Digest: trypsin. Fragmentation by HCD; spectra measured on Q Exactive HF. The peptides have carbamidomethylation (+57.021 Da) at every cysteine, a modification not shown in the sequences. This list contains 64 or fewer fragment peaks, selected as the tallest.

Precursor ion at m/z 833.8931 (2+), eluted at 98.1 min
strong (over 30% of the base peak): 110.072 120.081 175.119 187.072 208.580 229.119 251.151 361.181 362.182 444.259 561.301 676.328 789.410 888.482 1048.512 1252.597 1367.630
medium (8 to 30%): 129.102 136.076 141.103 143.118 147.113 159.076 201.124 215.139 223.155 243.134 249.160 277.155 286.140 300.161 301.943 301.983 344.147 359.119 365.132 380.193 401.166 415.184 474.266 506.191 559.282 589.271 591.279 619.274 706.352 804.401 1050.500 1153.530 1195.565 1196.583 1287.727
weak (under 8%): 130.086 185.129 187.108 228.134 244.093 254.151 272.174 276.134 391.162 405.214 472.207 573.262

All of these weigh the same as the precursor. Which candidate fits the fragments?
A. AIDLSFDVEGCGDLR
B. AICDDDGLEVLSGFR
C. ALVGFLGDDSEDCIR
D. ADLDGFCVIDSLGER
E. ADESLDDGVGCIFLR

D. Matching b and y ions: 4 for A, 2 for B, 2 for C, 14 for D and 3 for E.

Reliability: 0.99
Peak labels: {"120.08": "F immonium", "159.08": "a2", "175.12": "y1", "187.07": "b2", "201.12": "SL internal", "229.12": "DL internal", "286.14": "LDG internal", "344.15": "DLD internal", "361.18": "y3", "365.13": "GFC internal", "401.17": "DLDG internal", "415.18": "b4", "472.21": "b5", "474.27": "y4", "561.30": "y5", "591.28": "a6", "619.27": "b6", "676.33": "y6", "789.41": "y7", "888.48": "y8", "1048.51": "y9", "1252.60": "y11", "1367.63": "y12"}